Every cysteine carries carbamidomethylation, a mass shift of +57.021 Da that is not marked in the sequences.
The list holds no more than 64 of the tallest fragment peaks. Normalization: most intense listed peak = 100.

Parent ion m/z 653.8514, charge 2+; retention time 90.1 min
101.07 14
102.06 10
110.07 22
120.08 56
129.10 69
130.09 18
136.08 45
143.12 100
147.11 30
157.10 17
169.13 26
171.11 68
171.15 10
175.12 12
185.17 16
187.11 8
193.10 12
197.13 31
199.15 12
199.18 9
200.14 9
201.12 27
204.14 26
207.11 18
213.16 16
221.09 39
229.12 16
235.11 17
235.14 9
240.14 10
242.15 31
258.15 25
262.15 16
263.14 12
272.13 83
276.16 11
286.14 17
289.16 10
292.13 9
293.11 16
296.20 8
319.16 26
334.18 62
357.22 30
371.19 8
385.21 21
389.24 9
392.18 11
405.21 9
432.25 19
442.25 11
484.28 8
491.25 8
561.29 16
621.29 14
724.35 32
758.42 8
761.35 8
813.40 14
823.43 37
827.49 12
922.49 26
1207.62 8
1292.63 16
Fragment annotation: 102.06 -> imm E, 129.10 -> a2, 130.09 -> y1-17, 136.08 -> imm Y, 147.11 -> y1, 157.10 -> b2, 187.11 -> y2-17, 204.14 -> y2, 272.13 -> b3, 286.14 -> internal GDI, 319.16 -> y3, 357.22 -> a4, 385.21 -> b4, 392.18 -> internal VYE, 432.25 -> y4, 484.28 -> b5, 491.25 -> internal VVYE, 561.29 -> y5, 724.35 -> y6, 823.43 -> y7, 922.49 -> y8, 1207.62 -> y11
Candidate: VGDIVVYEIDGK - 0.99
Chemical formula: C59H95N13O20
Calculated mass: 1305.6816 Da
Explained intensity: 40%
Cleavages seen: 11 of 11
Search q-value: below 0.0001
Protein match: Signal peptidase complex catalytic subunit SEC11 (SEC11, Q5A869)
Protein positions: 66-77
Order taken from the database: none

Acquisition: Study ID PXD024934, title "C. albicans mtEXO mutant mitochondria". Source species: Candida albicans. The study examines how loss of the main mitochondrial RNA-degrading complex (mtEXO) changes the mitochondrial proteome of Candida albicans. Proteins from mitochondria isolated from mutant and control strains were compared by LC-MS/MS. The sample: material: isolated mitochondria; extract: FASP trypsin digest. Proteins were proteolysed with trypsin. For these measurements the instrument was LTQ Orbitrap Elite and fragmentation was done by HCD.